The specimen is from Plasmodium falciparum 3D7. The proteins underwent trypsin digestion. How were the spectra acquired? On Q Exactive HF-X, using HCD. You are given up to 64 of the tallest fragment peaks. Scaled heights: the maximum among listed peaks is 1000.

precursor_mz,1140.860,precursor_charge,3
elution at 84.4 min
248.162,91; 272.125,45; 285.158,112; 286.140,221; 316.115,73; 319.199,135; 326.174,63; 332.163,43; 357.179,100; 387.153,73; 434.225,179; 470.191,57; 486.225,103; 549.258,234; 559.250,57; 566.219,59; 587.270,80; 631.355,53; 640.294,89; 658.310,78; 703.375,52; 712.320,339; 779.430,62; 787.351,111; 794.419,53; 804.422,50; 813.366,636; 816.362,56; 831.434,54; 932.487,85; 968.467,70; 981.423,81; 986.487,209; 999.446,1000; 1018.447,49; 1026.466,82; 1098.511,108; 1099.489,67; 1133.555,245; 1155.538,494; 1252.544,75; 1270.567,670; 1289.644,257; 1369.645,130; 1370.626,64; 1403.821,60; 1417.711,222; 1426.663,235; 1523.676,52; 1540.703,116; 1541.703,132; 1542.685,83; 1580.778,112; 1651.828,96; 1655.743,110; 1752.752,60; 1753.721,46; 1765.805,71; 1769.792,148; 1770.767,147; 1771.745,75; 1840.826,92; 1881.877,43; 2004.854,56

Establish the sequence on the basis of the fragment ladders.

Precursor neutral mass is 3419.558 Da (m/z 1140.860, charge state 3+).

In the y series, reading runs from the C-terminus and begins at water plus a proton (19.018):
y2 248.162: +229.144 = perhaps K + T (order unknown)
y3 319.199: +71.037 = A
y4 434.225: +115.026 = D
y5 549.258: +115.033 = D
y6 712.320: +163.062 = Y
y7 813.366: +101.046 = T
y8 999.446: +186.080 = W
y9 1098.511: +99.065 = V
y10 1155.538: +57.027 = G
y11 1270.567: +115.029 = D
y12 1369.645: +99.078 = V
y13 1426.663: +57.018 = G
y14 1540.703: +114.040 = N
y15 1655.743: +115.040 = D
y16 1769.792: +114.049 = N
y17 1840.826: +71.034 = A
MH+ - last y ion: 1579.74 = a stretch of undetermined residues

b ions, from the N-terminus, starting at a proton (1.007):
b? 286.140: +285.133 = perhaps E + R, or V + W (order unknown)
b? 357.179: +71.039 = A
b? 486.225: +129.046 = E
b? 587.270: +101.045 = T
b? 658.310: +71.040 = A
b? 787.351: +129.041 = E
b? 986.487: +199.136 = perhaps A + K (order unknown)
b? 1133.555: +147.068 = F
b? 1289.644: +156.089 = perhaps R, or G + V (order unknown)
b? 1417.711: +128.067 = Q
b? 1580.778: +163.067 = Y
b? 1651.828: +71.050 = A

Partial sequence: [285.133 Da]AETAE[199.136 Da]F[156.089 Da]QYANDNGVDGVWTYDDA[229.144 Da].

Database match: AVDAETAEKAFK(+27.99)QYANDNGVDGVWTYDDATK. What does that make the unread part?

AVD weighs 285.132, for the gap of 285.133.
KA weighs 199.132, for the gap of 199.136.
K(+27.99) weighs 156.090, for the gap of 156.089.
TK weighs 229.143, for the gap of 229.144.
The whole peptide comes to 3419.543 Da, against 3419.558 measured.

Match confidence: probable, 90%
Identified fragments:
mz,ion
248.162,y2 +TK
319.199,y3 +A
434.225,y4 +D
549.258,y5 +D
712.320,y6 +Y
813.366,y7 +T
999.446,y8 +W
1098.511,y9 +V
1155.538,y10 +G
1270.567,y11 +D
1369.645,y12 +V
1426.663,y13 +G
1540.703,y14 +N
1655.743,y15 +D
1769.792,y16 +N
1840.826,y17 +A
286.140,b3 +AVD
357.179,b4 +A
486.225,b5 +E
587.270,b6 +T
658.310,b7 +A
787.351,b8 +E
986.487,b10 +KA
1133.555,b11 +F
1289.644,b12 +K(+27.99)
1417.711,b13 +Q
1580.778,b14 +Y
1651.828,b15 +A
1026.466,b19++
981.423,y8-H2O
1252.544,y11-H2O
1523.676,y14-NH3
1752.752,y16-NH3
640.294,b7-H2O
968.467,b10-H2O
1542.685,b28-H2O++
272.125,GVD internal
285.158,K(+27.99)Q internal
316.115,DAE internal
1541.703,y14 iso1